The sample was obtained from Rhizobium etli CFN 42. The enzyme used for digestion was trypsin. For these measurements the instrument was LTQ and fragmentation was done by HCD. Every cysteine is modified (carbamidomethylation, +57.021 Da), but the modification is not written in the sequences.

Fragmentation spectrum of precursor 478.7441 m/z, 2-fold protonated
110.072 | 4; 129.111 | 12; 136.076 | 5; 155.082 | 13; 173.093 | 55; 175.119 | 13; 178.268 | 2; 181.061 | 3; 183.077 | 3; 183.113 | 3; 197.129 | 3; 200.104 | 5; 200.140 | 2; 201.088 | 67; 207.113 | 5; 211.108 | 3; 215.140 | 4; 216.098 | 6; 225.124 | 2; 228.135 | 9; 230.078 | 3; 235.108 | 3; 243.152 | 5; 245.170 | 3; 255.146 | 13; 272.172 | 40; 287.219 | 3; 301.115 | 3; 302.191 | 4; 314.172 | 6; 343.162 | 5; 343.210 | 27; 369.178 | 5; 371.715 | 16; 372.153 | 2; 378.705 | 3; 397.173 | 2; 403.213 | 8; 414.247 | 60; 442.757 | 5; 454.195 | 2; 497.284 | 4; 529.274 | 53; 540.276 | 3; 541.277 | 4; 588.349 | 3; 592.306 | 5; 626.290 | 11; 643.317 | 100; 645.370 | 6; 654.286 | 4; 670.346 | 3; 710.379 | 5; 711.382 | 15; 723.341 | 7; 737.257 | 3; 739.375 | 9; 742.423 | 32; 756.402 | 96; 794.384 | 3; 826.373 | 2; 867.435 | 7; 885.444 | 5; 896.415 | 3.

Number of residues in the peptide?
Peptide length = 9 residues.

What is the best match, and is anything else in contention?
AQ(+0.98)LNDAAPR
P(correct): 0.99

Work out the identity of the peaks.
{"175.119": "y1", "272.172": "y2", "343.210": "y3", "414.247": "y4", "529.274": "y5", "643.317": "y6", "756.402": "y7", "378.705": "y7++", "885.444": "y8", "201.088": "b2", "314.172": "b3", "255.146": "y2-NH3", "626.290": "y6-NH3", "739.375": "y7-NH3", "867.435": "y8-H2O", "183.077": "b2-H2O", "173.093": "a2", "200.140": "int. LN-CO", "228.135": "int. LN", "230.078": "int. ND", "301.115": "int. NDA", "343.162": "int. LND", "372.153": "int. NDAA"}